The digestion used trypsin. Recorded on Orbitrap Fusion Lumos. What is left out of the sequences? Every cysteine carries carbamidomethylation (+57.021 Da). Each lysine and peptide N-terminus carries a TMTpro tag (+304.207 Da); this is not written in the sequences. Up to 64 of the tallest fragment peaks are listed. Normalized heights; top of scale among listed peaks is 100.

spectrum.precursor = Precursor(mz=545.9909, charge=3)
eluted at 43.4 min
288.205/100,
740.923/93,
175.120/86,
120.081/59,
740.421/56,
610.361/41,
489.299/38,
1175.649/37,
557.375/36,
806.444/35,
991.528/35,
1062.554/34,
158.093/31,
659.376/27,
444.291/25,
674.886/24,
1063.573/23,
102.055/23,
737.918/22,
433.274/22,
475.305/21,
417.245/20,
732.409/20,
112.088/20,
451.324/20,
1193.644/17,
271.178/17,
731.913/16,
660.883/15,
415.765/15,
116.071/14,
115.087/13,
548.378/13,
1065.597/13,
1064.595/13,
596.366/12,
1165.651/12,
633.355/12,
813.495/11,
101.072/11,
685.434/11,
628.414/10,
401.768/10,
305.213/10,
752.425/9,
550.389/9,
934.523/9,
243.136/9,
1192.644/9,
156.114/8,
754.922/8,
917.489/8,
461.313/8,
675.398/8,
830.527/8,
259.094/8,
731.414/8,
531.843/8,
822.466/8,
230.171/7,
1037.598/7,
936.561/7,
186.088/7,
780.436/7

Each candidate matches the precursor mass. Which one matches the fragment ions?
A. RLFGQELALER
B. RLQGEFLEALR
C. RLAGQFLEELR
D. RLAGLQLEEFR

Answer: C (RLAGQFLEELR).

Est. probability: 99%
Assigned peaks:
ion	m/z
y1	175.120
y2	288.205
y3	417.245
y5	659.376
y6	806.444
y8	991.528
y9	1062.554
y10	1175.649
b1	461.313
b5	830.527
b5++	415.765
b6++	489.299
b8++	610.361
b9++	674.886
y1-NH3	158.093
y2-NH3	271.178
y7-NH3	917.489
b2-NH3	557.375
b3-NH3	628.414
b4-NH3	685.434
b5-NH3	813.495
internal GQ	186.088
internal LE	243.136
internal EE	259.094
Q immonium	101.072
E immonium	102.055
R-NH3 immonium	112.088
F immonium	120.081
tag ion	305.213